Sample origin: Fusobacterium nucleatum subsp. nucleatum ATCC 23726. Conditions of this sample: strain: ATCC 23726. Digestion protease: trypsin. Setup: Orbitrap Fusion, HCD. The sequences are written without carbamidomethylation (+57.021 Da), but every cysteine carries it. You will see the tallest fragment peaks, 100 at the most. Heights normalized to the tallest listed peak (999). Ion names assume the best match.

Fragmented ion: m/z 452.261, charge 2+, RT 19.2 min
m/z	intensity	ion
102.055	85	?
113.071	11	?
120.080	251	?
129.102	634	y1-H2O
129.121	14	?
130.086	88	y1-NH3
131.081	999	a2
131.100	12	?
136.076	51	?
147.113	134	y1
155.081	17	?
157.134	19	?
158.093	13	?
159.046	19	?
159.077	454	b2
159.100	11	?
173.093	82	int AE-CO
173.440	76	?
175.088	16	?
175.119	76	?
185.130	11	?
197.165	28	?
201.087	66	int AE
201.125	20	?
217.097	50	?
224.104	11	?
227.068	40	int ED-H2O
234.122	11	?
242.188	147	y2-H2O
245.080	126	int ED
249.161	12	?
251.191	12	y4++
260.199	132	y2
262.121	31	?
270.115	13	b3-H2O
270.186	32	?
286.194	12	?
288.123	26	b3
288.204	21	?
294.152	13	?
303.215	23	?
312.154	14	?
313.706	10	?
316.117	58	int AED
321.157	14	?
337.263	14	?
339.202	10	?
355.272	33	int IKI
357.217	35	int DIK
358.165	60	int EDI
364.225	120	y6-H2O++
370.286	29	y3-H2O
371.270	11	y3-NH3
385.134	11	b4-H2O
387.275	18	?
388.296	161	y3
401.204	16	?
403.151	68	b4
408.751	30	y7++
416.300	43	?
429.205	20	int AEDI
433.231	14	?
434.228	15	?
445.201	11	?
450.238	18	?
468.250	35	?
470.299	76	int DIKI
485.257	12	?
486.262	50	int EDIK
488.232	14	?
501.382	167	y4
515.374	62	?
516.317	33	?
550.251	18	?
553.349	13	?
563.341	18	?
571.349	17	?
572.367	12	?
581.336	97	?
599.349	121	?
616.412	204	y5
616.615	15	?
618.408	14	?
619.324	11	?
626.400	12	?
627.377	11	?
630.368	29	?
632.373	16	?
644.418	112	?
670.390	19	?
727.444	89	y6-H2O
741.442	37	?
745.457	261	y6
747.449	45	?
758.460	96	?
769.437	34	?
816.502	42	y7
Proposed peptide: SAEDIKIK - 0.99
Formula: C39H70N10O14
Calculated monoisotopic mass: 902.5073 Da
Share of listed intensity explained: 69%
Bonds covered: 7 of 7
From protein: Cell shape-determining protein MreB (ppx, D5RDX3)
Residues: 218-225
Stretches of unproven order: none